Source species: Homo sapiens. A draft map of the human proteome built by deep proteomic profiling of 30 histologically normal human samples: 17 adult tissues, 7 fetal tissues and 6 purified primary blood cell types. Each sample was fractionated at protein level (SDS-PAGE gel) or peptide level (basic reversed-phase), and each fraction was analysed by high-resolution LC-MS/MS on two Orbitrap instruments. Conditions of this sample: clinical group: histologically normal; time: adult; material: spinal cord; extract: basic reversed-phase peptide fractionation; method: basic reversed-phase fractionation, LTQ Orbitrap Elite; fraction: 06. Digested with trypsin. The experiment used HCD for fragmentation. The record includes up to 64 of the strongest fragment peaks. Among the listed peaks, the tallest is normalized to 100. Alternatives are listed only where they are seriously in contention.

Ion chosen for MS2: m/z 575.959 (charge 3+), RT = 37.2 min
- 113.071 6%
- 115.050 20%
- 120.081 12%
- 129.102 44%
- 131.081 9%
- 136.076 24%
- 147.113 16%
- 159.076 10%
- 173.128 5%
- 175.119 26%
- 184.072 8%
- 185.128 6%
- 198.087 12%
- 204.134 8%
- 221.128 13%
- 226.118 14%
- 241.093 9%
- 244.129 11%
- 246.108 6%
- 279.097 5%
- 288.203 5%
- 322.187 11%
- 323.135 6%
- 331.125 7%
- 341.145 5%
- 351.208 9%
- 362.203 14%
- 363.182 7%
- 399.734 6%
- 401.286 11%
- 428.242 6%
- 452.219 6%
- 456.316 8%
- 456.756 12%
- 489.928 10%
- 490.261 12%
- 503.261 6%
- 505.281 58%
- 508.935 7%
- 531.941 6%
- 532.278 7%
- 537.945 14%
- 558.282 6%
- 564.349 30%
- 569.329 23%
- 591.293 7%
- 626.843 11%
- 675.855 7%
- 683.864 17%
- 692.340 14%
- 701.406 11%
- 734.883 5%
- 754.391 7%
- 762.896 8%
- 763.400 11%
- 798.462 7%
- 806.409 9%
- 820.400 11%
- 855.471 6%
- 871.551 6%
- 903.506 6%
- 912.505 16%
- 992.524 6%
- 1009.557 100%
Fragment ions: 115.050 [b_1], 131.081 [internal GT-CO], 136.076 [immonium Y], 159.076 [internal GT], 175.119 [y_1], 184.072 [b_2-H2O], 241.093 [b_3-H2O], 244.129 [internal DK], 246.108 [internal SGT], 288.203 [y_2], 331.125 [internal TND], 351.208 [y_5++], 399.734 [y_6++], 401.286 [y_3], 428.242 [y_7++], 456.756 [y_8++], 489.928 [y_13+++], 490.261 [y_13+++ iso1], 505.281 [y_9++], 508.935 [y_14+++], 537.945 [y_15+++], 564.349 [y_4], 569.329 [y_10++], 626.843 [y_11++], 683.864 [y_12++], 701.406 [y_5], 754.391 [y_14-NH3++], 762.896 [y_14++], 763.400 [y_14++ iso1], 798.462 [y_6], 806.409 [y_15++], 912.505 [y_8], 992.524 [y_9-NH3], 1009.557 [y_9]
First choice: [Carbamyl]-ASGTNDKPGGPHYILR
Match probability: 99%
Chemical formula: C74H116N24O24
Monoisotopic mass: 1724.8594 Da
Organism: Homo sapiens
Precursor neutral mass: 1724.855 Da